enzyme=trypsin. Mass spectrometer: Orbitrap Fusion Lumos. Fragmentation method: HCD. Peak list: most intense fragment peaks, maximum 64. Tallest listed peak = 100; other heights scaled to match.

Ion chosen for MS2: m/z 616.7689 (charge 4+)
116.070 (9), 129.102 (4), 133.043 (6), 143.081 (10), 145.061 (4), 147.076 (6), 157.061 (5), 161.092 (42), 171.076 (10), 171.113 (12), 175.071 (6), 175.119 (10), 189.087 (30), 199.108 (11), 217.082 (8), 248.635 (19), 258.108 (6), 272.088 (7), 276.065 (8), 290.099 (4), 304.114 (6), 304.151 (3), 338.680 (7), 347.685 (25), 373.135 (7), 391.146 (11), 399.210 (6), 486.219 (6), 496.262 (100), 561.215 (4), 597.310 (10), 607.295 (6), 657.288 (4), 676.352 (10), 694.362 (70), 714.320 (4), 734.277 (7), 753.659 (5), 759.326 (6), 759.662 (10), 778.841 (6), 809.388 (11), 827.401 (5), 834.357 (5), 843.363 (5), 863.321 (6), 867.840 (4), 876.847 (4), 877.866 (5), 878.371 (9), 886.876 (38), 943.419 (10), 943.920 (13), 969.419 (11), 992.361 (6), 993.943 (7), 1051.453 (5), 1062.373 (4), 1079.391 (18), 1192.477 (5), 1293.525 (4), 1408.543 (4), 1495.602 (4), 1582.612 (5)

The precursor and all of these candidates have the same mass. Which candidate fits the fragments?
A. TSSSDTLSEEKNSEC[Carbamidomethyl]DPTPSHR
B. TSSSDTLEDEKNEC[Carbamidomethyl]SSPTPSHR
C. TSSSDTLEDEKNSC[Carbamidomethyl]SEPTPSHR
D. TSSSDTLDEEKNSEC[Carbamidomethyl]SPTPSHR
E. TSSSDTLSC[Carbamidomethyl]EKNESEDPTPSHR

A

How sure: 99%
Fragment annotation: 133.043 imm C(cam), 147.076 SS-28 internal, 157.061 SS-18 internal, 161.092 a2, 171.076 b2-18, 171.113 PT-28 internal, 175.071 SS internal, 175.119 y1, 189.087 b2, 199.108 PT internal, 217.082 DT internal, 248.635 y4^2, 258.108 b3-18, 272.088 SSD-18 internal, 276.065 C[Carbamidomethyl]D internal, 290.099 SSD internal, 304.114 SDT internal, 338.680 y6-18^2, 347.685 y6^2, 391.146 SSDT internal, 399.210 y3, 496.262 y4, 561.215 b6-18, 597.310 y5, 676.352 y6-18, 694.362 y6, 714.320 y12^2, 759.326 y20^3, 759.662 y20^3 iso1, 778.841 y13^2, 809.388 y7, 834.357 y14-18^2, 843.363 y14^2, 876.847 b16-18^2, 877.866 y15-18^2, 878.371 y15-17^2, 886.876 y15^2, 943.419 y16^2, 943.920 y16^2 iso1, 969.419 y8, 993.943 y17^2, 1051.453 y18^2